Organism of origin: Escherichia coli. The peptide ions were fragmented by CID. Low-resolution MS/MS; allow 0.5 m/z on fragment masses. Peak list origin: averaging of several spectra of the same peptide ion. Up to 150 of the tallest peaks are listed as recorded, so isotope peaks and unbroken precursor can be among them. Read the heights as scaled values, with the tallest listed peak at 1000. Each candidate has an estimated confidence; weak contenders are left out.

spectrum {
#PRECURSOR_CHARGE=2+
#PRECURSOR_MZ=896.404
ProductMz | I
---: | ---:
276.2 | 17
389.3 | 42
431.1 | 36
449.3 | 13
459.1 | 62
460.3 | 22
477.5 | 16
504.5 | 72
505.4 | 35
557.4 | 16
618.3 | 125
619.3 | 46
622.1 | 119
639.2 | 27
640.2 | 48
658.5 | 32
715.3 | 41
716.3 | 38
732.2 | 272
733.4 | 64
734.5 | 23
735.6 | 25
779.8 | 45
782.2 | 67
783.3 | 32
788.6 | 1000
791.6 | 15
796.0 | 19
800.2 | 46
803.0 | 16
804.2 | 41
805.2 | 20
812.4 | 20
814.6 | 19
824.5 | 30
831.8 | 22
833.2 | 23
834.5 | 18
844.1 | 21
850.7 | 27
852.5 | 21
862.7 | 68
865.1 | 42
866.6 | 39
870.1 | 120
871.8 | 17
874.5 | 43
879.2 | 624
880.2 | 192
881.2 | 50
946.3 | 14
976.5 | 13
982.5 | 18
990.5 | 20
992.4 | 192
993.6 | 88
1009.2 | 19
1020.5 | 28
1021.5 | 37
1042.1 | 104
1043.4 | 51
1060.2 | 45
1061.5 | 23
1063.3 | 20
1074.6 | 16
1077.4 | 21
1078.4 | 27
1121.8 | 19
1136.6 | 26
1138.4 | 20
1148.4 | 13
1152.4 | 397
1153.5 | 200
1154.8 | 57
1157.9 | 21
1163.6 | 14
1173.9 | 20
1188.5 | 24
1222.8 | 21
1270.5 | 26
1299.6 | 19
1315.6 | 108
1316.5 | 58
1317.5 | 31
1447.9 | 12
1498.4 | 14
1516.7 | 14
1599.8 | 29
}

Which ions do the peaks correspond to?
389.3  y3
618.3  y5
732.2  y6
879.2  y7
992.4  y8
1152.4  y9
1315.6  y10
788.6  y12++
831.8  y13++
640.2  b5
800.2  b6
1060.2  b8
715.3  y6-NH3
459.1  b4-H2O
622.1  b5-H2O
782.2  b6-H2O
1270.5  b10-H2O
460.3  b4-H2O 13C
619.3  y5 13C
783.3  b6-H2O 13C
880.2  y7 13C
993.6  y8 13C
1153.5  y9 13C
1316.5  y10 13C

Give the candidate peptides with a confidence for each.
* ESPYYC(cam)LFNNDLTR (confidence 99%)

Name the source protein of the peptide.
Acetyl esterase (aes, P23872), residues 236 to 249.

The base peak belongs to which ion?
Assignment for m/z 788.6: y12++, i.e. the last 12 residues (PYYCLFNNDLTR), charge 2+.

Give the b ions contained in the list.
b5, b6 and b8.

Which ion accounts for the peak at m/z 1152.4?
The peak at m/z 1152.4 belongs to y9, i.e. the last 9 residues (CLFNNDLTR), charge 1+.